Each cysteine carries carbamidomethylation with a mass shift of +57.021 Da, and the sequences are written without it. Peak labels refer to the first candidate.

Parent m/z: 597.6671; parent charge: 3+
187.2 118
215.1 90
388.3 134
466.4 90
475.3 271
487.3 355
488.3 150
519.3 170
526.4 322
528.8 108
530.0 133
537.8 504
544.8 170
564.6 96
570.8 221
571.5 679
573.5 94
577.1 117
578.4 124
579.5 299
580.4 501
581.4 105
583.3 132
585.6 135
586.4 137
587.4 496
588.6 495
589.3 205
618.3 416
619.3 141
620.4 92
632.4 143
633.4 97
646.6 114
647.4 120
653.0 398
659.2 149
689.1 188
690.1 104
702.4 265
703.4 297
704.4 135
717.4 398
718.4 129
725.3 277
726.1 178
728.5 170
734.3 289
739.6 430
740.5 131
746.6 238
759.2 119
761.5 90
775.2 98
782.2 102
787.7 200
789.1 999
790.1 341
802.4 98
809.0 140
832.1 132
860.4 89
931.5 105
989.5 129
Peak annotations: {"y4+": 519.3, "y5+ +L": 632.4, "y6+ +A": 703.4, "y7+ +V": 802.4, "y8+ +E": 931.5, "y8++": 466.4, "y10++ +FV": 589.3, "y13++ +GKN[Deamidated]": 739.6, "y14++ +V": 789.1, "y14+++": 526.4, "b2+ +TL": 215.1, "b7+": 761.5, "b8+ +V": 860.4, "b9+ +E": 989.5, "b10++ +V": 544.8, "b11++ +A": 580.4, "b14++ +LDE": 759.2, "b11-H2O++": 571.5, "a2+": 187.2, "y6+ 13C": 704.4}
Putative peptide: TLVGKN[Deamidated]FVEVALDEKK (95%)
Formula: C81H135N19O26; Theoretical neutral mass: 1789.9826 Da; Precursor mass error: -1.7 ppm; Intensity explained: 36%; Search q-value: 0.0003; Order taken from the database: T1-L2, G4-N6, D13-E14

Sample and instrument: In terms of species, the sample is from Magallana gigas. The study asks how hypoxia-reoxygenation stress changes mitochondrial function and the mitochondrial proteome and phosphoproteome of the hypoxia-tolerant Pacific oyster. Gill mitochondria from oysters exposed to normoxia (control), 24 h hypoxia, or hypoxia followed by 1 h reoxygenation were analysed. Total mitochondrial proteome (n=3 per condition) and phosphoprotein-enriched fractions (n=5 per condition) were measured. Conditions of this sample: material: gill mitochondria; extract: phosphoprotein-enriched mitochondrial proteins. The enzyme used for digestion was trypsin. Fragment tolerance: 0.5 m/z.